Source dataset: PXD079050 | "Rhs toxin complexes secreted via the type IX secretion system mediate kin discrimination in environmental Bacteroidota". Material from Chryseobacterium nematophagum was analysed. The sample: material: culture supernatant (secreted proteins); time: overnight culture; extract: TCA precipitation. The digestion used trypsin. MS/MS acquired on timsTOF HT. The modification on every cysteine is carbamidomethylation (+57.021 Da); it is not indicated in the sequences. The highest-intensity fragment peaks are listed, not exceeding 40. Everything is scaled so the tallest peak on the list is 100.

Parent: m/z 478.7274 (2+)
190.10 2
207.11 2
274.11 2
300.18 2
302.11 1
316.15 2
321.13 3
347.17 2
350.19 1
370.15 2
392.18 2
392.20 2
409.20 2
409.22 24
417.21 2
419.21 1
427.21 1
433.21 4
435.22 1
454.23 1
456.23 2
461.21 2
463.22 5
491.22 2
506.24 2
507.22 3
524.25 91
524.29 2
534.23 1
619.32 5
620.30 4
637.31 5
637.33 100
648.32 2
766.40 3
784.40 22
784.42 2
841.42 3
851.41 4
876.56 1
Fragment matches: y3 = 409.22, y4 = 524.25, y5 = 637.33, y6 = 784.40, y7 = 841.42, b4 = 433.21, y3-NH3 = 392.20, y4-H2O = 506.24, y4-NH3 = 507.22, y5-H2O = 619.32, y5-NH3 = 620.30, b3-H2O = 302.11, internal FLDS = 463.22
Assignment: DGFLDSFR
Confidence in the match: 99%
Modified residues: none
Elemental formula: C43H61N11O14
Explained intensity: 83%
Bond coverage: 5 of 7
Precursor neutral mass: 955.440 Da